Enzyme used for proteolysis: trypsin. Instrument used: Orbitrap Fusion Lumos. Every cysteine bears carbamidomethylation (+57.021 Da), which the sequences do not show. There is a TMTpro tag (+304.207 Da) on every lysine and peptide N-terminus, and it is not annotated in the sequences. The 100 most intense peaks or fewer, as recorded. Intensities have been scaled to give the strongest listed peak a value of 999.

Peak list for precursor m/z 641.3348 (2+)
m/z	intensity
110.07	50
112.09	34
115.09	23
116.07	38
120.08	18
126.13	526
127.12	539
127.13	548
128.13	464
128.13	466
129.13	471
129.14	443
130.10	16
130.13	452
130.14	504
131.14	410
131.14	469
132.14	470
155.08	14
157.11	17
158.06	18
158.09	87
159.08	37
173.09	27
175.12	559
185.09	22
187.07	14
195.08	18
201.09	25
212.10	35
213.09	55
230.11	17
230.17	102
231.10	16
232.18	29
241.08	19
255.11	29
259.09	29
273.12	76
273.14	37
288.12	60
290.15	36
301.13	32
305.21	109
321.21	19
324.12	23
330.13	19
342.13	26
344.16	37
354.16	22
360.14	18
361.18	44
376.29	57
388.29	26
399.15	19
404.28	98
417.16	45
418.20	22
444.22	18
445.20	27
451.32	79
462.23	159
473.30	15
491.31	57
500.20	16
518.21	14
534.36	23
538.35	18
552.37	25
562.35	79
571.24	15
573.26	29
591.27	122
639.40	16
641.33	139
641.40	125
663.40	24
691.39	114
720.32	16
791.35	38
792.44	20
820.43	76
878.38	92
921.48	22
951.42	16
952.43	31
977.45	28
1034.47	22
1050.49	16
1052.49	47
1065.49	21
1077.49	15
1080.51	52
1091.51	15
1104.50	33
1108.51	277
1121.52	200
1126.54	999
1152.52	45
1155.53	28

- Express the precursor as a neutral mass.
  1280.655 Da = 2 × (m/z − 1.00728).

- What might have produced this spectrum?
  VSAEETADR 0.99

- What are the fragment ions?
  112.09 immonium R-NH3, 126.13 reporter ion, 127.12 reporter ion, 127.13 reporter ion, 128.13 reporter ion, 128.13 reporter ion, 129.13 reporter ion, 129.14 reporter ion, 130.13 reporter ion, 130.14 reporter ion, 131.14 reporter ion, 131.14 reporter ion, 132.14 reporter ion, 157.11 y1-H2O, 158.09 y1-NH3, 175.12 y1, 273.12 y2-NH3, 288.12 internal-SAE, 290.15 y2, 305.21 whole tag, 330.13 internal-AEE, 342.13 internal-EET-H2O, 344.16 y3-NH3, 360.14 internal-EET, 361.18 y3, 376.29 a1, 404.28 b1, 417.16 internal-SAEE, 444.22 y4-H2O, 445.20 y4-NH3, 462.23 y4, 473.30 b2-H2O, 491.31 b2, 534.36 a3, 562.35 b3, 573.26 y5-H2O, 591.27 y5, 641.33 parent++, 663.40 a4, 691.39 b4, 720.32 y6, 791.35 y7, 792.44 a5, 820.43 b5, 878.38 y8, 921.48 b6

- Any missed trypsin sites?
  Zero.

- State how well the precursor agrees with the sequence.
  Calculated m/z 641.3339 implies an error of +1.4 ppm.

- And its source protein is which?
  E3 ubiquitin-protein ligase RNF213 (Rnf213, E9Q555), residues 2508 to 2516.

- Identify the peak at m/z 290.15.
  m/z 290.15: y2, the last 2 residues (DR), charge 1+.